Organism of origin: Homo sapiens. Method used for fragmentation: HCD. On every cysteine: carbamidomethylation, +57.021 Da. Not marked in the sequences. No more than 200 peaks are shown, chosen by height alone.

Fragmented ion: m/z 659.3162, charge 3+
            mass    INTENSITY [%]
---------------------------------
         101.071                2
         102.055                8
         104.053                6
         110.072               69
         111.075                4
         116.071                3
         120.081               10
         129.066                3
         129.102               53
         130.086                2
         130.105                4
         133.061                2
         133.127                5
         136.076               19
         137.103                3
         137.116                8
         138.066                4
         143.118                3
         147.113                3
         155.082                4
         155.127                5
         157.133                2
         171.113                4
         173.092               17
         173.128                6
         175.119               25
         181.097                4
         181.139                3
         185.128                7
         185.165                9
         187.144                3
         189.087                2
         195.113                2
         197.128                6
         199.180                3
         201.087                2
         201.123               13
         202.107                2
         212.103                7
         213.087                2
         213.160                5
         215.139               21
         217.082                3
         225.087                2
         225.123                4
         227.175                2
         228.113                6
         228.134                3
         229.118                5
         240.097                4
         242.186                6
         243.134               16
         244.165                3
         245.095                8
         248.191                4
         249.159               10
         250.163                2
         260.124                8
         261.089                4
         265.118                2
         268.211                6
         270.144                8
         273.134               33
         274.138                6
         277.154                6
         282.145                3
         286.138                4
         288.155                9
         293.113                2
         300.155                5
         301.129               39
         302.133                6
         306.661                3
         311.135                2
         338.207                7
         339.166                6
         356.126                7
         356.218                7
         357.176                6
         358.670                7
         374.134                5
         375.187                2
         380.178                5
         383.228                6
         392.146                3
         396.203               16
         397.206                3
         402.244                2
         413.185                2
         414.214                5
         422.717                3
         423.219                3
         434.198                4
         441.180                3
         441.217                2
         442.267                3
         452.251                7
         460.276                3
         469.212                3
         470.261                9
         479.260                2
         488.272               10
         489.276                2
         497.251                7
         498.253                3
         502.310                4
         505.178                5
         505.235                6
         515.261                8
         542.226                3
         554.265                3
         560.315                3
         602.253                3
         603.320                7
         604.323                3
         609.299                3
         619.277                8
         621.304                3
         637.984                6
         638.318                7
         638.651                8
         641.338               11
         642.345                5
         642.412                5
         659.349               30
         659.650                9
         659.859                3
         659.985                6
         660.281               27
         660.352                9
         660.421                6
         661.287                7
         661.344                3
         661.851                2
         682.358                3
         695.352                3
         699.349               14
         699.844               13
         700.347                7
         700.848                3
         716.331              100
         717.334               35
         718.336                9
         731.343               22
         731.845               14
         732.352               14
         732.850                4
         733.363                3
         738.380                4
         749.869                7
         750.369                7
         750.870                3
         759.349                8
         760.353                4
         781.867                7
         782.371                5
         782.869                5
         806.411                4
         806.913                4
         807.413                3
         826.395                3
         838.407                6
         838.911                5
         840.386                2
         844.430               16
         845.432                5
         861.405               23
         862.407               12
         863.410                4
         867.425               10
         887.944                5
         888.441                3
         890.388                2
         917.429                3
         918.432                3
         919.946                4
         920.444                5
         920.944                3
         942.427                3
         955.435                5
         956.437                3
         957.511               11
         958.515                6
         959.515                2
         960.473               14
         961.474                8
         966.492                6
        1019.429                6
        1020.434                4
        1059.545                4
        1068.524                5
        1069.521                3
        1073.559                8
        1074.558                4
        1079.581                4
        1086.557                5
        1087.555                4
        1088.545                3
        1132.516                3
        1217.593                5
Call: HYITPM(ox)MELKPNAGSDR
Chance of being right: 99%
Chemical formula: C84H134N24O27S2
Error: -1.2 ppm
Share of listed intensity explained: 55%
Bonds covered: 14 of 16
Protein: Ran-specific GTPase-activating protein (RANBP1, P43487)
Residues: 102-118
Protein's organism: Homo sapiens
Neutral mass: 1974.927 Da
Order not fixed by the main ion series: G14-D16
Peak labels: y1 +R 175.119 | y4 +GSD 434.198 | y5 +A 505.235 | y6 +N 619.277 | y7 +P 716.331 | y7++ 358.670 | y8 +K 844.430 | y8++ 422.717 | y9 +L 957.511 | y9++ 479.260 | y10 +E 1086.557 | y11 +M 1217.593 | y11++ 609.299 | y13++ +PM(ox) 731.343 | y14++ +T 781.867 | y15++ +I 838.407 | y16++ +Y 919.946 | b2 +HY 301.129 | b3 +I 414.214 | b4 +T 515.261 | b5++ +P 306.661 | b6 +M(ox) 759.349 | b6++ 380.178 | b7 +M 890.388 | b8 +E 1019.429 | b9 +L 1132.516 | y6-NH3 602.253 | y13-CH4SO++ 699.349 | y14-CH4SO++ 749.869 | y15-CH4SO++ 806.411 | y16-CH4SO++ 887.944 | b3-H2O 396.203 | b4-H2O 497.251 | b6-CH4SO 695.352 | b7-CH4SO 826.395 | b8-CH4SO 955.435 | b9-CH4SO 1068.524 | a2 273.134 | precursor-CH4SO+++ 637.984 | AG-CO internal 101.071 | AG internal 129.066 | IT-CO internal 187.144 | IT-H2O internal 197.128 | PN internal 212.103 | IT internal 215.139 | EL-H2O internal 225.123 | LK internal 242.186 | EL internal 243.134 | PM(ox) internal 245.095 | YI-CO internal 249.159 | ME internal 261.089 | YI internal 277.154 | PM(ox)ME internal 505.178 | imm. E 102.055 | imm. M 104.053 | imm. H 110.072 | imm. Y 136.076 | imm. H 13C 111.075 | YI-CO internal 13C 250.163 | a2 13C 274.138 | b2 13C 302.133 | b3-H2O 13C 397.206 | y8++ 13C 423.219 | b4-H2O 13C 498.253 | precursor-CH4SO+++ 13C 638.318 | precursor-CH4SO+++ 13C2 638.651 | y7 13C 717.334 | y7 13C2 718.336 | y13++ 13C 731.845 | y13++ 13C2 732.352 | y13++ 13C3 732.850 | y14-CH4SO++ 13C 750.369 | y14-CH4SO++ 13C2 750.870 | b6 13C 760.353 | y14++ 13C 782.371 | y14++ 13C2 782.869 | y15-CH4SO++ 13C 806.913 | y15-CH4SO++ 13C2 807.413 | y15++ 13C 838.911 | y8 13C 845.432 | y16-CH4SO++ 13C 888.441 | y16++ 13C 920.444 | y16++ 13C2 920.944 | b8-CH4SO 13C 956.437 | y9 13C 958.515 | y9 13C2 959.515 | b8 13C 1020.434 | b9-CH4SO 13C 1069.521 | y10 13C 1087.555